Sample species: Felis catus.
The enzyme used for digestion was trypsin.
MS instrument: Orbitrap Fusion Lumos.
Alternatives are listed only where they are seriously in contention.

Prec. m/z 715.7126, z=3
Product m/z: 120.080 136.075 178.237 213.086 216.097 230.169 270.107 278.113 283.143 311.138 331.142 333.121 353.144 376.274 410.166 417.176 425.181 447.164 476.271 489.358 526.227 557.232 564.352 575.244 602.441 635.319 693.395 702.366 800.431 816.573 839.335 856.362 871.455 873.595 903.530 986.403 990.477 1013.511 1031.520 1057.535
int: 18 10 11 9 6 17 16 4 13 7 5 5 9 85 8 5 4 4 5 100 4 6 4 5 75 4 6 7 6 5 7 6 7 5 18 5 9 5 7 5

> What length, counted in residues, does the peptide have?
It has 17 residues.

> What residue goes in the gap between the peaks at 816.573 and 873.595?
The residue matching the gap of 57.022 is glycine (G), residue mass 57.021.

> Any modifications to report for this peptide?
Yes, this peptide has carbamidomethylation on C5 and a TMT 6/10/11-plex tag on K17.

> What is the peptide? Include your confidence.
FYNTC[Carbamidomethyl]AVFGPDGTLLIK[TMT6plex] 99%

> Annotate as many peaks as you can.
120.080 -> Imm-F; 136.075 -> Imm-Y; 213.086 -> PD internal; 216.097 -> NT internal; 230.169 -> cleaved tag; 270.107 -> GPD internal; 278.113 -> YN internal; 283.143 -> a2; 311.138 -> b2; 331.142 -> C[Carbamidomethyl]AV internal; 333.121 -> TC[Carbamidomethyl]A internal; 376.274 -> y1; 417.176 -> FGPD internal; 425.181 -> b3; 447.164 -> NTC[Carbamidomethyl]A internal; 489.358 -> y2; 526.227 -> b4; 602.441 -> y3; 816.573 -> y5; 839.335 -> b7-NH3; 856.362 -> b7; 873.595 -> y6; 986.403 -> b8-NH3